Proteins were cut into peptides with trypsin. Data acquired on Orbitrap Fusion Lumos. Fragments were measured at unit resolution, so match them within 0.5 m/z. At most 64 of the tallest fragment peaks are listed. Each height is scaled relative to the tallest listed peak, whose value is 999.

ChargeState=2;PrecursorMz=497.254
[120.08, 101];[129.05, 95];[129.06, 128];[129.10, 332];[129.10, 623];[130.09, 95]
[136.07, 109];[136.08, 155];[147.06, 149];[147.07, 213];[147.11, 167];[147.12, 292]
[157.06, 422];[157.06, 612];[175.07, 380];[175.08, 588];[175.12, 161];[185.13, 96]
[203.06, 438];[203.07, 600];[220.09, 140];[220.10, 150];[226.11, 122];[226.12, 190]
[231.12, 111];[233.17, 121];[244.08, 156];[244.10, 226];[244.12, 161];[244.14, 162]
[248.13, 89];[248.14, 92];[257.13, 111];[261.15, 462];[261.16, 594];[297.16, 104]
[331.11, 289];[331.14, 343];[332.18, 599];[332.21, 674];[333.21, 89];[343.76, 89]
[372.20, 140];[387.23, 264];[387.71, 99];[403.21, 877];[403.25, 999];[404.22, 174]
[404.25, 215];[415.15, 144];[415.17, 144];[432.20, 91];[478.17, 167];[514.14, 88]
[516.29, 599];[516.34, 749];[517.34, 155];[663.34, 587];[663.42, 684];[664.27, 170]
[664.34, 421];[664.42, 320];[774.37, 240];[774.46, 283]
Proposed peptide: SDQFIAANK, probability 0.99
Modified residues: none
Monoisotopic mass: 992.4927 Da
Explained intensity: 41%
Observed mass: 992.493 Da
Residues whose order the peaks leave open: S1-D2
Fragment ions:
mz,ion
147.12,y1
261.16,y2
332.21,y3
403.25,y4
516.34,y5
663.42,y6
203.07,b2
331.14,b3
478.17,b4
129.10,y1-H2O
244.10,y2-NH3
774.46,y7-NH3
185.13,b2-H2O
175.08,a2
120.08,imm. F
404.22,y4 iso1
517.34,y5 iso1
664.27,y6 iso1